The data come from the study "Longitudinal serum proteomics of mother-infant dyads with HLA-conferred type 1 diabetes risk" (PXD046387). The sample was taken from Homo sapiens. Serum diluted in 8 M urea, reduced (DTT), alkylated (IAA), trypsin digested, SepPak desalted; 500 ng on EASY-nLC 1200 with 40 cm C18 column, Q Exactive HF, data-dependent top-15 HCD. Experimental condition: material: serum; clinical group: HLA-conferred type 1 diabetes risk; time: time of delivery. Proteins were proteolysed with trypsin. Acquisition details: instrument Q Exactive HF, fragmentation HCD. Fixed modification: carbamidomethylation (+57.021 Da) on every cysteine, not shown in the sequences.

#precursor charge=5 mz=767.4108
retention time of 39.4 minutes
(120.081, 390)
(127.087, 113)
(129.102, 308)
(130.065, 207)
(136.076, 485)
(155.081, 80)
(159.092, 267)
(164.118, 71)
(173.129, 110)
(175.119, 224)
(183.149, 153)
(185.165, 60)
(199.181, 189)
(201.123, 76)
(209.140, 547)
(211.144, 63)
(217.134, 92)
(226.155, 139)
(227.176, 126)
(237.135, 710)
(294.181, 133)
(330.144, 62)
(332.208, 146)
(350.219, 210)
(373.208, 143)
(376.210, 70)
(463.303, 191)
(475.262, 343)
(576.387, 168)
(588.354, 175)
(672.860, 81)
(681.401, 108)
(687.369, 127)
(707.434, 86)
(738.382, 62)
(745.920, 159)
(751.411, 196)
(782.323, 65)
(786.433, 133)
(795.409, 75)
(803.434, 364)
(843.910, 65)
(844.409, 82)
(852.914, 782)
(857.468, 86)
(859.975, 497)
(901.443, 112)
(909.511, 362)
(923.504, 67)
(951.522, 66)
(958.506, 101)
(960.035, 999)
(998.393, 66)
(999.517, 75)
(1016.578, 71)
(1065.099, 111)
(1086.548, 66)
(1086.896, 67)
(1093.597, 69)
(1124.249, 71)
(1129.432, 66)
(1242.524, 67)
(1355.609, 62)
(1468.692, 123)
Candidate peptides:
* HVIILMTDGLHNMGGDPITVIDEIRDLLYIGKDR	0.99
Modifications: none
Chemical formula: C169H278N46O51S2
Monoisotopic mass: 3832.0016 Da
Backbone bonds with an ion: 21 of 33
Species: Homo sapiens
Precursor neutral mass: 3832.018 Da
Residues the ladder does not order: H1-V2, T7-D8, G9-L10, H11-N12, I24-L28, Y29-I30, G31-D33
Assignments:
136.076  imm(Y)
159.092  y4^3
173.129  internal TV-CO
175.119  y1
183.149  internal PI-CO
199.181  internal II-CO
201.123  internal TV
209.140  a2
211.144  internal PI
227.176  internal II
237.135  b2
332.208  b3-H2O
350.219  b3
376.210  y6^2
463.303  b4
475.262  y4
576.387  b5
672.860  b12^2
681.401  y11^2
707.434  b6
738.382  b13^2
745.920  y12^2
751.411  y6
795.409  b15^2
803.434  y13^2
843.910  b16-H2O^2
844.409  b16-NH3^2
852.914  b16^2
859.975  y14^2
901.443  b17^2
909.511  y15^2
923.504  b8
951.522  y16-NH3^2
960.035  y16^2
1016.578  y17^2
1065.099  y18^2
1086.548  y29^3
1093.597  b10
1124.249  y30^3